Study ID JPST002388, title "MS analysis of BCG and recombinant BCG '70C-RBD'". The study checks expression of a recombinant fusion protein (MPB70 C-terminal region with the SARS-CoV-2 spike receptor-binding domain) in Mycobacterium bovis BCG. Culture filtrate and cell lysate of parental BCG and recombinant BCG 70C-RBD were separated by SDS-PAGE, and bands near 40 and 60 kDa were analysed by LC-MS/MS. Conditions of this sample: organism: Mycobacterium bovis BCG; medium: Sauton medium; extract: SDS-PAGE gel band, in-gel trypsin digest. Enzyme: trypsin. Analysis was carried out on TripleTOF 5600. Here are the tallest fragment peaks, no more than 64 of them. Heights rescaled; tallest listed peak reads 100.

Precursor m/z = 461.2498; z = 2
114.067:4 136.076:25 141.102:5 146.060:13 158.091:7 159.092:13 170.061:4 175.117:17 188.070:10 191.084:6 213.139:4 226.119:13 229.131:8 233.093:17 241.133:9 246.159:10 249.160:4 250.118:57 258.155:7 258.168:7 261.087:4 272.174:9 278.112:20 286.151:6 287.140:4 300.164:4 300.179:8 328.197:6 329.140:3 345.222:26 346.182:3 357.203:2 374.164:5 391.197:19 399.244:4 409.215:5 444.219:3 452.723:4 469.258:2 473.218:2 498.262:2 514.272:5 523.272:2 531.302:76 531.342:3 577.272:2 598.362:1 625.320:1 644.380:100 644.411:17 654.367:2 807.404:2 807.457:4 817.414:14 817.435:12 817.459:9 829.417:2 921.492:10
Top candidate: NYLWVAR
Match confidence: 0.99
Not ruled out: none in contention
Modified residues: none
Precursor mass error: -1.9 ppm
Share of listed intensity explained: 68%
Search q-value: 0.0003
Precursor neutral mass: 920.485 Da
Residues the ladder does not order: none
Ion assignments:
y5 644.380
y4 531.302
a2 250.118
y3 345.222
imm(Y) 136.076
b2 278.112
b3 391.197
y1 175.117
imm(W) 159.092
precursor 921.492
y2 246.159
y2-NH3 229.131
y1-NH3 158.091
internal WV-CO 258.155
internal WV 286.151
y3-NH3 328.197
y4-NH3 514.272
b3-NH3 374.164
internal LWV 399.244
precursor-NH3^2+ 452.723
b2-NH3 261.087
y6 807.457
b4 577.272